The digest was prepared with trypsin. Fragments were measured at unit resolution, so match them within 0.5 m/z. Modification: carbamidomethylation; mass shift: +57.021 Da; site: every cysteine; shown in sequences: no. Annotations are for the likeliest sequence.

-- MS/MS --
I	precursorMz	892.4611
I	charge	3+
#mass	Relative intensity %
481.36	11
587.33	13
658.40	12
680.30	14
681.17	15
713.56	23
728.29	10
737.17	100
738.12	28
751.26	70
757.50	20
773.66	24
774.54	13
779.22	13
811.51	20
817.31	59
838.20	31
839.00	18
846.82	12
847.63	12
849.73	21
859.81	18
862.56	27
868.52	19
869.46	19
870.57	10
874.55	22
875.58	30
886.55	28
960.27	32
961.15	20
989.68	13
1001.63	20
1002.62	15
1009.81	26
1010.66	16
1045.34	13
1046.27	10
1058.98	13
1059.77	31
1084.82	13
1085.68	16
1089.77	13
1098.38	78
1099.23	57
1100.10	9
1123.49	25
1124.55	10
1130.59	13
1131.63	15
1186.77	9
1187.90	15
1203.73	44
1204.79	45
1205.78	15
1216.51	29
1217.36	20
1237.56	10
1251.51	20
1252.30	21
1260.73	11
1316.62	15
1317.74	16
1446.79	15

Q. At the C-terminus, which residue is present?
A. The residue is arginine (R).

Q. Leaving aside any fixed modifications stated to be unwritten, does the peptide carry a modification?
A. No, none to report.

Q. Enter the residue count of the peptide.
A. Length: 23 residues.

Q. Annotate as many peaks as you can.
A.
b4 481.36
y5 658.40
y12^2 737.17
y6 757.50
b14^2 773.66
b15^2 838.20
y7-H2O 868.52
y7 886.55
b17^2 960.27
b9 989.68
y8 1001.63
y8 13C 1002.62
b18^2 1009.81
b19^2 1058.98
y19^2 1098.38
b20^2 1123.49
y9 1130.59
b11 1203.73
b22^2 1251.51
y11 1316.62

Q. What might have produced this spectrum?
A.
1) INPRPNVVVVDRGEEDEVVQQQR	confident

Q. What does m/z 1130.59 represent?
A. The signal at m/z 1130.59 corresponds to y9, namely the last 9 residues (EDEVVQQQR), charge 1+.